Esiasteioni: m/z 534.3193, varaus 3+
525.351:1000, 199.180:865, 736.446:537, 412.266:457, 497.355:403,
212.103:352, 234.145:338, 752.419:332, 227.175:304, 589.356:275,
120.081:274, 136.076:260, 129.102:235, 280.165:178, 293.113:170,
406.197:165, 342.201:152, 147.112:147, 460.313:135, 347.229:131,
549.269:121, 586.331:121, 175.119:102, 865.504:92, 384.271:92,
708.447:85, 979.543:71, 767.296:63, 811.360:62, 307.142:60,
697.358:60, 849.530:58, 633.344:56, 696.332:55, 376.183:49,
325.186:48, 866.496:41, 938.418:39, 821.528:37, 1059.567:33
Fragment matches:
m/z 129.102: y1-H2O
m/z 136.076: immonium Y
m/z 147.112: y1
m/z 199.180: int(LI-CO)
m/z 212.103: int(PN)
m/z 227.175: int(LI)
m/z 234.145: y2
m/z 293.113: int(YE)
m/z 325.186: int(LPN)
m/z 347.229: y3
m/z 384.271: a4
m/z 406.197: int(IYE)
m/z 412.266: b4
m/z 460.313: y4
m/z 497.355: a5
m/z 525.351: b5
m/z 589.356: y5
m/z 708.447: a7
m/z 736.446: b7
m/z 752.419: y6
m/z 849.530: b8
m/z 865.504: y7
m/z 979.543: y8
m/z 1059.567: y9-NH3
Proposed peptide: RLAALPNIYELISK
Confidence: 0.99
Other candidates: none
Modifications: none; Elemental formula: C74H125N19O20; Calculated monoisotopic mass: 1599.9348 Da; Precursor mass error: +0.8 ppm; Bonds covered: 10 of 13; From protein: DNA replication licensing factor MCM5 (Mcm5, P49718); Measured neutral mass: 1599.936 Da

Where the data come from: Derived from Mus musculus. Nuclear extracts from 50 million cells, sonication and Benzonase digestion, overnight GFP-trap magnetic agarose immunoprecipitation, five washes. The sample: material: nuclear extract; extract: GFP-trap immunoprecipitate. The digesting enzyme was trypsin. Acquisition details: instrument Q Exactive HF-X, fragmentation HCD.